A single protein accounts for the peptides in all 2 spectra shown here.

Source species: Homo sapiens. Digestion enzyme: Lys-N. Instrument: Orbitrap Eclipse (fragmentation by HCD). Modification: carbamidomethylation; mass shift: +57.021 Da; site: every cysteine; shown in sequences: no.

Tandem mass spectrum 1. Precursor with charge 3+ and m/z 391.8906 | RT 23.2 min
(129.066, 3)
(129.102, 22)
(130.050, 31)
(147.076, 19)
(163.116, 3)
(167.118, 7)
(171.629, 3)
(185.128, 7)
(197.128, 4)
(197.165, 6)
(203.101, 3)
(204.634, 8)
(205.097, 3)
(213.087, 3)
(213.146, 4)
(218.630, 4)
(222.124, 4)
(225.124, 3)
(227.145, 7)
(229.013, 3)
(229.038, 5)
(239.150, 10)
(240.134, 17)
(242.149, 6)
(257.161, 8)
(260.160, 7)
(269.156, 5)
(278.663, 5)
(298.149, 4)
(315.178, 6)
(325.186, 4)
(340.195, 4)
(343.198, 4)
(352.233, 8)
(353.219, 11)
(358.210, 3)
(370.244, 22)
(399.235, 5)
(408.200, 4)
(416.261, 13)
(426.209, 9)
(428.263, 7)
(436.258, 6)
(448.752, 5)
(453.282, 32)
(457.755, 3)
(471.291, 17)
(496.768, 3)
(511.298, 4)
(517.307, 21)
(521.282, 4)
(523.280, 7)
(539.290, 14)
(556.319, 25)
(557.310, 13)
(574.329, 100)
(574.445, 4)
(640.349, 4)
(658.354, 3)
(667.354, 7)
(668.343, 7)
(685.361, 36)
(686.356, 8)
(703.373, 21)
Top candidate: KQLTEGTRLQ
Estimated confidence: high
Marked peaks:
574.329 → y5
685.361 → y6-H2O
453.282 → b4-H2O
130.050 → y1-NH3
556.319 → y5-H2O
370.244 → b3
517.307 → y4
703.373 → y6
147.076 → y1
471.291 → b4
240.134 → b2-NH3
416.261 → y3
353.219 → b3-NH3
239.150 → b2-H2O
257.161 → b2
352.233 → b3-H2O
523.280 → y9^2
260.160 → y2
227.145 → b4-H2O^2
428.263 → internal GTRL
315.178 → internal GTR
242.149 → y2-H2O
448.752 → b8-H2O^2
399.235 → y3-NH3
278.663 → y5-H2O^2
325.186 → internal QLT-H2O
343.198 → internal QLT
129.066 → y1-H2O
457.755 → b8^2

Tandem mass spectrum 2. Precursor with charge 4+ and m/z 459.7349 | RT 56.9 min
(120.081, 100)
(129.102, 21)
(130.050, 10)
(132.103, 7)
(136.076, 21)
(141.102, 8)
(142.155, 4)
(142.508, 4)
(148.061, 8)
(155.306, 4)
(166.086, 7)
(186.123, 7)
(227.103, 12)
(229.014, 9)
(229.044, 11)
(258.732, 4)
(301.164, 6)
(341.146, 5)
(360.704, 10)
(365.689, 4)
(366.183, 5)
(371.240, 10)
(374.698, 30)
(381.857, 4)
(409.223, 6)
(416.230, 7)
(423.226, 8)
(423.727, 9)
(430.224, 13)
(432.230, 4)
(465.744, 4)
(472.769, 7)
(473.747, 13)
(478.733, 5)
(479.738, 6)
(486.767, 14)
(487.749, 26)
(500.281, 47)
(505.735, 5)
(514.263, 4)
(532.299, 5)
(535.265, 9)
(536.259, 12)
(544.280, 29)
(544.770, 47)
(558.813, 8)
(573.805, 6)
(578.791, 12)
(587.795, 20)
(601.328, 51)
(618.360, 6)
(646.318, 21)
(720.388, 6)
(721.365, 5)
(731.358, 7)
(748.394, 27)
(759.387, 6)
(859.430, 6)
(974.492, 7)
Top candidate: KCRGVFPENFTERVP
Estimated confidence: high
Marked peaks:
120.081 → imm. F
601.328 → b5
544.770 → b9^2
500.281 → y4
374.698 → b6^2
748.394 → b6
487.749 → b8^2
536.259 → b9-NH3^2
227.103 → internal PE
371.240 → y3
423.727 → b7^2 13C
423.226 → b7^2
186.123 → y3^2
731.358 → b6-NH3
974.492 → b8
301.164 → b5^2
341.146 → internal PEN
366.183 → b6-NH3^2
365.689 → b6-H2O^2

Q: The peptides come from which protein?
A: Myc box-dependent-interacting protein 1 (BIN1, O00499).

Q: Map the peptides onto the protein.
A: KQLTEGTRLQ (53-62), KCRGVFPENFTERVP (579-593).

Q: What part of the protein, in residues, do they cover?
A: 25/593 residues (4%).